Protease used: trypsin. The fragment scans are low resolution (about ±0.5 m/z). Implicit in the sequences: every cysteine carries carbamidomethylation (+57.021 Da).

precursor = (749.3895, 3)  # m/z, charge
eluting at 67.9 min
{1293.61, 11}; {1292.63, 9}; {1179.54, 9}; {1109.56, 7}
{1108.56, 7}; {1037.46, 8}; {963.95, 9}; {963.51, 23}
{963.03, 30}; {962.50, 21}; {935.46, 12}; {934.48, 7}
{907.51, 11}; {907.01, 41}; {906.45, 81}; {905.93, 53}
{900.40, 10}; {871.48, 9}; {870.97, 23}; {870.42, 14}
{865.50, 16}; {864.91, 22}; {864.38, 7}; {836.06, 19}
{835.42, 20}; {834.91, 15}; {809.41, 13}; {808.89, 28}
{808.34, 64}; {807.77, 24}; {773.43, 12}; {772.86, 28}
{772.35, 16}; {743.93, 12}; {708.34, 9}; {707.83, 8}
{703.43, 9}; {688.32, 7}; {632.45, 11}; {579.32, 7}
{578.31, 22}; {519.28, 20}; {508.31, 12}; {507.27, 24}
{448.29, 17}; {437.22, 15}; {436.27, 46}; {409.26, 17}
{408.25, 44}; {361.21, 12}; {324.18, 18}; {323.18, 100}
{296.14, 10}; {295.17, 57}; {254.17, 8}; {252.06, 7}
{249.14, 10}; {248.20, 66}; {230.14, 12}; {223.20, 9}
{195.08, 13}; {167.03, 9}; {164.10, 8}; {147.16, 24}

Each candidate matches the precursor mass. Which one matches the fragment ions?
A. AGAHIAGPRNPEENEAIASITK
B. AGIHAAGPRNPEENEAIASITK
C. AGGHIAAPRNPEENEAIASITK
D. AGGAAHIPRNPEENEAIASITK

Option C, AGGHIAAPRNPEENEAIASITK. Series b and y, matched ions: 15 for A, 16 for B, 22 for C and 15 for D.

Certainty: 99%
Ion assignments: {"y1": 147.16, "y2-H2O": 230.14, "y2": 248.20, "b6^2+": 254.17, "a4": 295.17, "b4": 323.18, "y3": 361.21, "a5": 408.25, "b5": 436.27, "b5 13C": 437.22, "y4": 448.29, "b6": 507.27, "y5": 519.28, "b7": 578.31, "b7 13C": 579.32, "y6": 632.45, "y7": 703.43, "b14^2+": 707.83, "b15^2+": 772.86, "b16^2+": 808.34, "y15^2+": 835.42, "b17^2+": 864.91, "y16^2+": 870.42, "b18^2+": 900.40, "y17^2+": 906.45, "b19-H2O^2+": 934.48, "y18^2+": 962.50}